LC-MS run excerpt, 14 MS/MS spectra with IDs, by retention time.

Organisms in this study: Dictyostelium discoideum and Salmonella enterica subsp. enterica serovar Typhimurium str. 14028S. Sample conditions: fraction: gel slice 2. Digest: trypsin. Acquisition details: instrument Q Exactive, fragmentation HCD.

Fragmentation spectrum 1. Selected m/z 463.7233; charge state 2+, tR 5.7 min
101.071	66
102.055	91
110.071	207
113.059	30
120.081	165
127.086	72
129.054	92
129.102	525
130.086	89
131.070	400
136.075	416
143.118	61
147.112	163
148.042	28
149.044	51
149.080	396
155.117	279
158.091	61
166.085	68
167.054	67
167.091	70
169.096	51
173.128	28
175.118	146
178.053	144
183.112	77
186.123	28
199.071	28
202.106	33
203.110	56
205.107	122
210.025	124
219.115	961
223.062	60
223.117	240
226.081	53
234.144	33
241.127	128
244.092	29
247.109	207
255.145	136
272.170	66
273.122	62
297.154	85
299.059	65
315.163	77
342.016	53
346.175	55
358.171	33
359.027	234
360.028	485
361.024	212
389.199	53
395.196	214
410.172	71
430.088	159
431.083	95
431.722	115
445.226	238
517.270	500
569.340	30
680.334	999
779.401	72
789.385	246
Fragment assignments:
- 175.12: y1
- 272.17: y2
- 517.27: y5
- 680.33: y6
- 779.40: y7
- 247.11: b2
- 410.17: b3
- 158.09: y1-NH3
- 255.15: y2-NH3
- 183.11: b2-CH4SO
- 346.18: b3-CH4SO
- 219.12: a2
- 431.72: parent-CH4SO++
- 136.08: imm(Y)
Candidate sequences:
#1 M(+15.99)VYGSTPR, 0.99
Modified residues: oxidation on M1

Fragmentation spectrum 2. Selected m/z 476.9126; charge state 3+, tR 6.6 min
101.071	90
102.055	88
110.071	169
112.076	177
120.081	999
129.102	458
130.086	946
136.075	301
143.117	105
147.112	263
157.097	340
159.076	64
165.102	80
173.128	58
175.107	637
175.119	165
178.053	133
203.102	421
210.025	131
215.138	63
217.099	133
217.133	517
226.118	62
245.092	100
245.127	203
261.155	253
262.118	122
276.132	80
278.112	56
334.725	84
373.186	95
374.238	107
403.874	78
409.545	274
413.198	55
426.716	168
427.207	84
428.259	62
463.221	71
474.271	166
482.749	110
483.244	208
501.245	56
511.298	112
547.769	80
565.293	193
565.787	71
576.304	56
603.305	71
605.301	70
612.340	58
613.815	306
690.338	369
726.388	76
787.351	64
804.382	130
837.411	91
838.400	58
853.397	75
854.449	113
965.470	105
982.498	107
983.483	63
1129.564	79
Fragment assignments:
- 147.11: y1
- 261.16: y2
- 374.24: y3
- 511.30: y4
- 612.34: y5
- 726.39: y6
- 854.45: y7
- 982.50: y8
- 1129.56: y9
- 565.29: y9++
- 613.82: y10++
- 409.55: y10+++
- 203.10: b2
- 129.10: y1-H2O
- 130.09: y1-NH3
- 837.41: y7-NH3
- 965.47: y8-NH3
- 482.75: y8-H2O++
- 483.24: y8-NH3++
- 605.30: y10-NH3++
- 175.11: a2
- 217.13: int PF-CO
- 245.13: int PF
- 276.13: int FQ
- 373.19: int PFQ
- 501.25: int PFQQ
- 101.07: imm(Q)
- 110.07: imm(H)
- 120.08: imm(F)
Candidate sequences:
#1 TTPFQQNTHLNK, 0.99
Modified residues: none

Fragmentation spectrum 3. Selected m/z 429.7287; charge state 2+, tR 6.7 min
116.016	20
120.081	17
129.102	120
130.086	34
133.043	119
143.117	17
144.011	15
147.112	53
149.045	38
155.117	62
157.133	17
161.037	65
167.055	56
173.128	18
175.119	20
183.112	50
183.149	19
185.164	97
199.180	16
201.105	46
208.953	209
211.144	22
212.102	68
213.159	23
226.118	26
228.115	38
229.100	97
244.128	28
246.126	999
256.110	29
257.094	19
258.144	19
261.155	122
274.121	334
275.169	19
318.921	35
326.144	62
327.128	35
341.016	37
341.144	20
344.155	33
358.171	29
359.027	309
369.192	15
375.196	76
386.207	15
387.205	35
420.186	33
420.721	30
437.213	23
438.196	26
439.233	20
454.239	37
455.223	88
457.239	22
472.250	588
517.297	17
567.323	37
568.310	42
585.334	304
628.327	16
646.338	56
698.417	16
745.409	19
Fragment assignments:
- 147.11: y1
- 261.16: y2
- 375.20: y3
- 472.25: y4
- 585.33: y5
- 698.42: y6
- 274.12: b2
- 387.21: b3
- 129.10: y1-H2O
- 130.09: y1-NH3
- 244.13: y2-NH3
- 358.17: y3-NH3
- 454.24: y4-H2O
- 455.22: y4-NH3
- 228.12: y4-NH3++
- 568.31: y5-NH3
- 256.11: b2-H2O
- 369.19: b3-H2O
- 133.04: a1
- 246.13: a2
- 420.72: parent-H2O++
- 183.15: int IP-CO
- 211.14: int IP
- 212.10: int PN
- 326.14: int PNN
Candidate sequences:
#1 C(+57.02)IIPNNK, 0.99
Modified residues: carbamidomethylation on C1

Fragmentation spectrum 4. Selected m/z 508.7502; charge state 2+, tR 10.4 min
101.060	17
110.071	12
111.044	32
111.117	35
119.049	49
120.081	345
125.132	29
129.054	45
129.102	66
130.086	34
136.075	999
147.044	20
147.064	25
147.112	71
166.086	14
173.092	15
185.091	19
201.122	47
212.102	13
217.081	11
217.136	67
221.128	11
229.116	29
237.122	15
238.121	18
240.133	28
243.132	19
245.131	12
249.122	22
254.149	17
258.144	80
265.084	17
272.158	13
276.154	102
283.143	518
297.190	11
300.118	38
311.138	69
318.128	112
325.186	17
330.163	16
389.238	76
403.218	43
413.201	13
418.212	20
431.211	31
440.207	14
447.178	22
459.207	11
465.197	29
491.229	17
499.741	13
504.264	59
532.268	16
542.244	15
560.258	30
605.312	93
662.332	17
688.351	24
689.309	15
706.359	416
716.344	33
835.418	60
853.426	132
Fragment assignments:
- 147.11: y1
- 276.15: y2
- 389.24: y3
- 504.26: y4
- 605.31: y5
- 706.36: y6
- 853.43: y7
- 311.14: b2
- 129.10: y1-H2O
- 130.09: y1-NH3
- 258.14: y2-H2O
- 688.35: y6-H2O
- 835.42: y7-H2O
- 418.21: y7-H2O++
- 283.14: a2
- 499.74: parent-H2O++
- 201.12: int DI-CO
- 217.08: int TD
- 221.13: int FT-CO
- 229.12: int DI
- 243.13: int IE
- 249.12: int FT
- 300.12: int TTD-H2O
- 318.13: int TTD
- 330.16: int TDI
- 431.21: int TTDI
- 459.21: int TDIE
- 465.20: int FTTD
- 120.08: imm(F)
- 136.08: imm(Y)
Candidate sequences:
#1 YFTTDIEK, 0.99
Modified residues: none

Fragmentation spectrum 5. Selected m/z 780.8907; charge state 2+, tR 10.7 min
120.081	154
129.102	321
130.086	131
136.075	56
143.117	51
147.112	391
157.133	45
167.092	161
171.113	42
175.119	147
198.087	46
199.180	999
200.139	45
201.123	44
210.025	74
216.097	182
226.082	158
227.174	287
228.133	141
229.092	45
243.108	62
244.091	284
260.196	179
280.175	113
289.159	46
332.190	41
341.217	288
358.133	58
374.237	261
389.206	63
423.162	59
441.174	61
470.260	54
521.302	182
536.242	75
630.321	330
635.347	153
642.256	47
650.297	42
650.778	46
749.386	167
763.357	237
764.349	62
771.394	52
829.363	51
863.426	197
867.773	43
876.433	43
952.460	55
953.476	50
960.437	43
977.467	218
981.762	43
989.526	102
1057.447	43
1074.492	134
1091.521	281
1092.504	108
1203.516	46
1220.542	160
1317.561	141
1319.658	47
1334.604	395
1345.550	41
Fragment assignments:
- 147.11: y1
- 260.20: y2
- 374.24: y3
- 521.30: y4
- 635.35: y5
- 749.39: y6
- 863.43: y7
- 977.47: y8
- 1091.52: y9
- 1220.54: y10
- 1334.60: y11
- 227.17: b2
- 341.22: b3
- 470.26: b4
- 129.10: y1-H2O
- 130.09: y1-NH3
- 960.44: y8-NH3
- 1074.49: y9-NH3
- 1203.52: y10-NH3
- 1317.56: y11-NH3
- 199.18: a2
- 200.14: int IN-CO
- 216.10: int NE-CO
- 226.08: int NE-H2O
- 228.13: int IN
- 229.09: int NN
- 244.09: int NE
- 358.13: int NEN
- 120.08: imm(F)
Candidate sequences:
#1 IINENNNNNFNLK, 0.99
Modified residues: none

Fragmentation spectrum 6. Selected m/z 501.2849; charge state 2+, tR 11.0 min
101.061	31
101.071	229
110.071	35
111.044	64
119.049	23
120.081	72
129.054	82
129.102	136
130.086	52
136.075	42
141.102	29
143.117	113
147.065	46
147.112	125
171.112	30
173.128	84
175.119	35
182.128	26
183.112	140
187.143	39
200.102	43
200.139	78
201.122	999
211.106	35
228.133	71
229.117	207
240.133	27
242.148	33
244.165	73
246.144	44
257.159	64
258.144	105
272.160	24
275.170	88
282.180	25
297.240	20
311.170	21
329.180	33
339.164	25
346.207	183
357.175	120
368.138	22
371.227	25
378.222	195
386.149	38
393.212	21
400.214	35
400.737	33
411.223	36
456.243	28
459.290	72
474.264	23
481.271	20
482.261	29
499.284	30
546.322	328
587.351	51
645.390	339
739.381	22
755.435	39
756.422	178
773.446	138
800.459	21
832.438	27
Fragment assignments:
- 147.11: y1
- 275.17: y2
- 346.21: y3
- 459.29: y4
- 546.32: y5
- 645.39: y6
- 773.45: y7
- 229.12: b2
- 357.18: b3
- 456.24: b4
- 129.10: y1-H2O
- 130.09: y1-NH3
- 257.16: y2-H2O
- 258.14: y2-NH3
- 755.44: y7-H2O
- 756.42: y7-NH3
- 378.22: y7-H2O++
- 211.11: b2-H2O
- 339.16: b3-H2O
- 201.12: a2
- 329.18: a3
- 200.10: int AQ
- 200.14: int QV-CO
- 228.13: int QV
- 242.15: int LQ
- 272.16: int SLA
- 371.23: int VSLA
- 400.21: int SLAQ
- 101.07: imm(Q)
Candidate sequences:
#1 DLQVSLAQK, 0.99
Modified residues: none

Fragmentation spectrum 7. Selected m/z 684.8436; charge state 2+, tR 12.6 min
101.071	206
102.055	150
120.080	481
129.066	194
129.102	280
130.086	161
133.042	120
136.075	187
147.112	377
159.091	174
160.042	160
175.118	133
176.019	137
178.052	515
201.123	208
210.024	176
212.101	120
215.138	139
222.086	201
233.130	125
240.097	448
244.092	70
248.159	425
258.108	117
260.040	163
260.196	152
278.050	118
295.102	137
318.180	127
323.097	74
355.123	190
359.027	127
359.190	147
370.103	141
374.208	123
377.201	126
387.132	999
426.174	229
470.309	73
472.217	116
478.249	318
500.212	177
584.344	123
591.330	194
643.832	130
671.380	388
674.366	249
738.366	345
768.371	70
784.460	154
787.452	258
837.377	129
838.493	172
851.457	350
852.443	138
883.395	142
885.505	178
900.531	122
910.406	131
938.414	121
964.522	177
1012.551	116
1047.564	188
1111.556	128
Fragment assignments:
- 147.11: y1
- 248.16: y2
- 377.20: y3
- 478.25: y4
- 591.33: y5
- 738.37: y6
- 851.46: y7
- 964.52: y8
- 1111.56: y9
- 258.11: b2
- 129.10: y1-H2O
- 130.09: y1-NH3
- 359.19: y3-H2O
- 674.37: y6-CH4SO
- 787.45: y7-CH4SO
- 900.53: y8-CH4SO
- 1047.56: y9-CH4SO
- 240.10: b2-H2O
- 387.13: b3-H2O
- 500.21: b4-H2O
- 102.06: a1
- 374.21: int M(+15.99)LL
- 101.07: imm(Q)
Candidate sequences:
#1 EQM(+15.99)LLM(+15.99)LTETK, 0.99
Modified residues: oxidation on M3 and oxidation on M6

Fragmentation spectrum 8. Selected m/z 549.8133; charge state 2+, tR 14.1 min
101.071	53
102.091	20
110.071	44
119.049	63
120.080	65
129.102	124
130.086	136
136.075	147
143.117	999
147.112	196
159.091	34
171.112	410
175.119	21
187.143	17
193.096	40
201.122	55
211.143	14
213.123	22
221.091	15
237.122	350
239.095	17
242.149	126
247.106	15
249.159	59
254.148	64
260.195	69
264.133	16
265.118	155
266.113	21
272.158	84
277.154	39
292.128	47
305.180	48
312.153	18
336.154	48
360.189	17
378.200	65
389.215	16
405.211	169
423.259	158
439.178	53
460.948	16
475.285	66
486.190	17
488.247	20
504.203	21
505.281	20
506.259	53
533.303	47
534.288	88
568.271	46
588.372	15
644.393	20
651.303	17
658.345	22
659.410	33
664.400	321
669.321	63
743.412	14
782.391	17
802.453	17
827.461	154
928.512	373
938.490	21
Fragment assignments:
- 147.11: y1
- 260.20: y2
- 423.26: y3
- 664.40: y5
- 827.46: y6
- 928.51: y7
- 171.11: b2
- 272.16: b3
- 129.10: y1-H2O
- 130.09: y1-NH3
- 533.30: y4-H2O
- 534.29: y4-NH3
- 505.28: y8-H2O++
- 254.15: b3-H2O
- 658.35: b6-H2O
- 143.12: a2
- 201.12: int VT
- 237.12: int TY-CO
- 242.15: int LQ
- 247.11: int TY-H2O
- 249.16: int YL-CO
- 264.13: int QY-CO
- 265.12: int TY
- 277.15: int YL
- 292.13: int QY
- 360.19: int TYL-H2O
- 378.20: int TYL
- 405.21: int YLQ
- 506.26: int TYLQ
- 568.27: int YLQY
- 101.07: imm(Q)
- 136.08: imm(Y)
Candidate sequences:
#1 AVTYLQYIK, 0.99
Modified residues: none

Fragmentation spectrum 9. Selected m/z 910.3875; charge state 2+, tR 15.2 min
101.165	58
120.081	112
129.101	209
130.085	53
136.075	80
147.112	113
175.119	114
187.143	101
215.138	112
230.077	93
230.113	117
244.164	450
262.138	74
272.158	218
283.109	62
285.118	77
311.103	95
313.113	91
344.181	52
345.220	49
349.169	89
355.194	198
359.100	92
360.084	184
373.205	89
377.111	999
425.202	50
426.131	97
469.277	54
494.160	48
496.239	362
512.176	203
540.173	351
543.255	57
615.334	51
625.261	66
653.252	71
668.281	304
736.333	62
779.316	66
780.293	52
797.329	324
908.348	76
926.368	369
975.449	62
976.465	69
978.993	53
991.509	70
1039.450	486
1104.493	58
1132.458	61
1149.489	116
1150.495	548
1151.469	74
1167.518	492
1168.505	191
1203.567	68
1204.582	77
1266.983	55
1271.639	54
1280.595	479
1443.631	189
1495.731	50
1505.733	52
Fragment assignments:
- 147.11: y1
- 262.14: y2
- 349.17: y3
- 496.24: y4
- 668.28: y6
- 797.33: y7
- 926.37: y8
- 1039.45: y9
- 1167.52: y10
- 1280.60: y11
- 230.08: b2
- 377.11: b3
- 540.17: b4
- 653.25: b5
- 129.10: y1-H2O
- 130.09: y1-NH3
- 779.32: y7-H2O
- 780.29: y7-NH3
- 908.35: y8-H2O
- 1149.49: y10-H2O
- 1150.50: y10-NH3
- 313.11: b3-CH4SO
- 359.10: b3-H2O
- 360.08: b3-NH3
- 512.18: a4
- 625.26: a5
- 283.11: int M(+15.99)Y-CO
- 311.10: int M(+15.99)Y
- 426.13: int DM(+15.99)Y
- 120.08: imm(F)
- 136.08: imm(Y)
Candidate sequences:
#1 NDM(+15.99)YIQLEEGDFSDK, 0.99
Modified residues: oxidation on M3

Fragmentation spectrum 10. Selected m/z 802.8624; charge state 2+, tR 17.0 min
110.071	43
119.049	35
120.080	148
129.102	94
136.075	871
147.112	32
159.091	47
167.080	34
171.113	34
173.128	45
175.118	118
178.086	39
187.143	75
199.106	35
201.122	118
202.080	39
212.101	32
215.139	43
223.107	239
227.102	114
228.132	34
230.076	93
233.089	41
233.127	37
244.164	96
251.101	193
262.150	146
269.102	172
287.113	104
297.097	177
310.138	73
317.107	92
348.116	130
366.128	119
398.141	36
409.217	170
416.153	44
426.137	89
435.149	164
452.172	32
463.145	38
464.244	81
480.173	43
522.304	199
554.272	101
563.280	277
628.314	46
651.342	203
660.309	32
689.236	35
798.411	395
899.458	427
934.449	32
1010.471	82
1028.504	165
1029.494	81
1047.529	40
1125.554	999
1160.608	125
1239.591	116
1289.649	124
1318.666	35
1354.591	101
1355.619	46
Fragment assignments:
- 175.12: y1
- 262.15: y2
- 409.22: y3
- 522.30: y4
- 651.34: y5
- 798.41: y6
- 899.46: y7
- 1028.50: y8
- 1125.55: y9
- 563.28: y9++
- 1239.59: y10
- 251.10: b2
- 366.13: b3
- 480.17: b4
- 554.27: y9-H2O++
- 233.09: b2-H2O
- 348.12: b3-H2O
- 463.15: b4-NH3
- 689.24: b6-NH3
- 223.11: a2
- 452.17: a4
- 199.11: int PE-CO
- 202.08: int DN-CO
- 212.10: int NP
- 227.10: int PE
- 230.08: int DN
- 317.11: int SDN
- 120.08: imm(F)
- 136.08: imm(Y)
Candidate sequences:
#1 YSDNPETFELFSR, 0.99
Modified residues: none

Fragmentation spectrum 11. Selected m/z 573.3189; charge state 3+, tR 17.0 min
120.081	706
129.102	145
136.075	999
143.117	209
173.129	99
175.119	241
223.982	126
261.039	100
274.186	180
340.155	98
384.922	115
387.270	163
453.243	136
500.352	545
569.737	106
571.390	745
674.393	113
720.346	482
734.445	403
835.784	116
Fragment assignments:
- 175.12: y1
- 274.19: y2
- 387.27: y3
- 500.35: y4
- 571.39: y5
- 734.45: y6
- 453.24: b4
- 136.08: imm(Y)
Candidate sequences:
#1 LPNQLTETSYAIIVR, 0.99
Modified residues: none

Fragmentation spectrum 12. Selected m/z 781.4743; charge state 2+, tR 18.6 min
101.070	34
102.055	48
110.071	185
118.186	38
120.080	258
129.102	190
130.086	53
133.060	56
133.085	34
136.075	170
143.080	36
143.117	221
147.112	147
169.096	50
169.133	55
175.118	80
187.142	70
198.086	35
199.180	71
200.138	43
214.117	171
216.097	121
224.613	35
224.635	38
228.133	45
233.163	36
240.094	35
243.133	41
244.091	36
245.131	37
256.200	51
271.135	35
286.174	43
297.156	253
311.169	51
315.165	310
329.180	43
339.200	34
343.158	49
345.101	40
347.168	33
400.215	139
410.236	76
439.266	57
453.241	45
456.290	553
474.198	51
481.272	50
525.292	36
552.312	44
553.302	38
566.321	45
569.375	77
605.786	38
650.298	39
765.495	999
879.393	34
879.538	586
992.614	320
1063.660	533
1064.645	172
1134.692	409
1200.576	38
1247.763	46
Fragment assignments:
- 175.12: y1
- 456.29: y4
- 569.38: y5
- 765.50: y7
- 879.54: y8
- 992.61: y9
- 1063.66: y10
- 1134.69: y11
- 1247.76: y12
- 214.12: b2
- 315.17: b3
- 439.27: y4-NH3
- 297.16: b3-H2O
- 410.24: b4-H2O
- 481.27: b5-H2O
- 552.31: b6-H2O
- 553.30: b6-NH3
- 143.08: int AA
- 169.10: int PA
- 198.09: int NT-H2O
- 200.14: int LN-CO
- 216.10: int NT
- 228.13: int LN
- 286.17: int TLA
- 311.17: int NPV
- 329.18: int NTL
- 400.22: int NTLA
Candidate sequences:
#1 VNTLAALNPVIPAIR, 0.99
Modified residues: none

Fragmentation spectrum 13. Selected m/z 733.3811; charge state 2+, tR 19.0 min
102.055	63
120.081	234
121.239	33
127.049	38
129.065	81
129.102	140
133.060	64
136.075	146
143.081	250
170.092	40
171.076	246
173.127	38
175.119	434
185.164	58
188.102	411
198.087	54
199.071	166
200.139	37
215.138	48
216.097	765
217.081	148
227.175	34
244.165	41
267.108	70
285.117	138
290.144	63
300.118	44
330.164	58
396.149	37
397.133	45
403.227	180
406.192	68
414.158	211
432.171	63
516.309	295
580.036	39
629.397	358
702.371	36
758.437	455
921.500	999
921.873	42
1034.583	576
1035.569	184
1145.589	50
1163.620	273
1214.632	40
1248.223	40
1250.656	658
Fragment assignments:
- 175.12: y1
- 290.14: y2
- 403.23: y3
- 516.31: y4
- 629.40: y5
- 758.44: y6
- 921.50: y7
- 1034.58: y8
- 1163.62: y9
- 1250.66: y10
- 216.10: b2
- 432.17: b4
- 198.09: b2-H2O
- 199.07: b2-NH3
- 285.12: b3-H2O
- 414.16: b4-H2O
- 188.10: a2
- 217.08: int SE
- 227.18: int II
- 330.16: int SEL
- 406.19: int ELY
- 102.06: imm(E)
- 136.08: imm(Y)
Candidate sequences:
#1 NTSELYEIILDR, 0.99
Modified residues: none

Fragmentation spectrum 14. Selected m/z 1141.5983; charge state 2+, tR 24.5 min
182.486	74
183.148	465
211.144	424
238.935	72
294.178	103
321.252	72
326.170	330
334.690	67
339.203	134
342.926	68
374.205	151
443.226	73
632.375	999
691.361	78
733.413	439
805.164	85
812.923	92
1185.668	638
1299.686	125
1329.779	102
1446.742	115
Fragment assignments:
- 294.18: y2
- 632.38: y5
- 733.41: y6
- 1185.67: y10
- 1299.69: y11
- 1446.74: y12
- 326.17: b3
- 183.15: int PI-CO
- 211.14: int PI
- 339.20: int PIQ
- 374.21: int PIY
Candidate sequences:
#1 LDPIYSFFNPNQITPIQFK, 0.90
Modified residues: none